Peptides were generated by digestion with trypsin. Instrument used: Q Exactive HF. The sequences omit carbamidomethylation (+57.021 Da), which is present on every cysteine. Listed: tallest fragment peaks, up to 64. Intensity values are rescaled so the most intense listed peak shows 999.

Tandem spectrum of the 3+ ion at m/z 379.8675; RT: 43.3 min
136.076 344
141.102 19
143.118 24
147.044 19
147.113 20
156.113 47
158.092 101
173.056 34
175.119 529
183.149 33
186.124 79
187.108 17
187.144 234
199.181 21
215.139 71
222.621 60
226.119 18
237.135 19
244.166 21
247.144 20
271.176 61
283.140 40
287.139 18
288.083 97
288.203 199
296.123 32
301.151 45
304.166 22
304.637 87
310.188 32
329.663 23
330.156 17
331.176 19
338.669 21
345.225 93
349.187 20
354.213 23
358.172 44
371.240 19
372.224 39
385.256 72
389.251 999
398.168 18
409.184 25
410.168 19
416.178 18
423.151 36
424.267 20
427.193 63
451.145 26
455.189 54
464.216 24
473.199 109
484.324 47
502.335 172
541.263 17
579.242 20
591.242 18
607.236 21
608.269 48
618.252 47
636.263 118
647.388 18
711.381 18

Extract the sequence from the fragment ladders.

The uncharged mass of the precursor at m/z 379.8675 (3+) is 1136.581 Da.

y ions: C-terminus first, starting mass water plus a proton (19.018):
y1 175.119: +156.101 = R
y2 288.203: +113.084 = L/I
y3 389.251: +101.048 = T
y4 502.335: +113.084 = L/I
From the last y ion to the intact peptide (MH+): 635.25 = an unread stretch

b ladder (N-terminus first), start = proton (1.007):
b2 186.124: +185.117 = perhaps G + K (order unknown)
b3 301.151: +115.027 = D
b4 358.172: +57.021 = G
b5 473.199: +115.027 = D
b6 636.263: +163.064 = Y

Result: (185.117 Da)DGDYLTLR, incomplete where a mass is shown. Any L could be I.

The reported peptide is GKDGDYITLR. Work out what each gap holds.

185.117: GK, 185.116 by calculation
Its calculated mass is 1136.583 Da, and the precursor gives 1136.581.

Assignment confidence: confident
Annotated peaks: immonium Y at 136.076; y1-NH3 at 158.092; int DG at 173.056; y1 at 175.119; b2 at 186.124; int IT-CO at 187.144; int IT at 215.139; y2-NH3 at 271.176; b3-H2O at 283.140; int DGD at 288.083; y2 at 288.203; b3 at 301.151; b4 at 358.172; y3-H2O at 371.240; y3-NH3 at 372.224; y3 at 389.251; int KDGD at 416.178; int DGDY at 451.145; b5-H2O at 455.189; b5 at 473.199; y4-H2O at 484.324; y4 at 502.335; a6 at 608.269; b6-H2O at 618.252; b6 at 636.263; y5-H2O at 647.388